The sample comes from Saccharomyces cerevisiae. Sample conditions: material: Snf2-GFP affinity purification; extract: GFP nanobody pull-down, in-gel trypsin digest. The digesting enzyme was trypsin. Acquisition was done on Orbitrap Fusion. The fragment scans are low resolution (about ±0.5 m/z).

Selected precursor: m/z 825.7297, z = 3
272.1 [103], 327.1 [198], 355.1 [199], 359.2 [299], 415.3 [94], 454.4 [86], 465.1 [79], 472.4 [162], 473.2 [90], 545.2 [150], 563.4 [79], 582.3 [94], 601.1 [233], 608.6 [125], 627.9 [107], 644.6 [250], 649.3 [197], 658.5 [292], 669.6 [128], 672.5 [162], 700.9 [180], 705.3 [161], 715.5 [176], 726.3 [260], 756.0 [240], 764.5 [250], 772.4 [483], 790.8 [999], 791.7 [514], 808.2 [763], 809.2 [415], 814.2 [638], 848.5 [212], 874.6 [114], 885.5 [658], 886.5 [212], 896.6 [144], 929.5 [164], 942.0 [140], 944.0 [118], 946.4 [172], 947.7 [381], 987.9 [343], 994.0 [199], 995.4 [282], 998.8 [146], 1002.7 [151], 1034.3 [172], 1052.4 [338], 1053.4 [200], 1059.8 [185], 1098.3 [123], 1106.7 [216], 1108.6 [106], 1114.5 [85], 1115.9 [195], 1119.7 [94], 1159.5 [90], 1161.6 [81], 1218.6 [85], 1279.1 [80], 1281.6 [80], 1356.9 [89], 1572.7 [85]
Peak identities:
y3 +LAR	359.2
y4 +I	472.4
y5 +E(cam)	658.5
y6 +N	772.4
y7 +I	885.5
y10++ +DSE	608.6
y16++	987.9
y17++ +E	1052.4
b17++	1002.7
b19++ +IL	1115.9
y4-H2O	454.4
b4-H2O	355.1
b14-H2O	1572.7
b19-H2O++	1106.7
y7 M+1	886.5
Best match: ESGVEEEEELKDSEINE(cam)ILAR (toss-up); ESGVEE(cam)EEELKDSEINEILAR (long shot); ESGVEEE(cam)EELKDSEINEILAR (long shot); ESGVEEEE(cam)ELKDSEINEILAR (long shot)
Observed mass: 2474.167 Da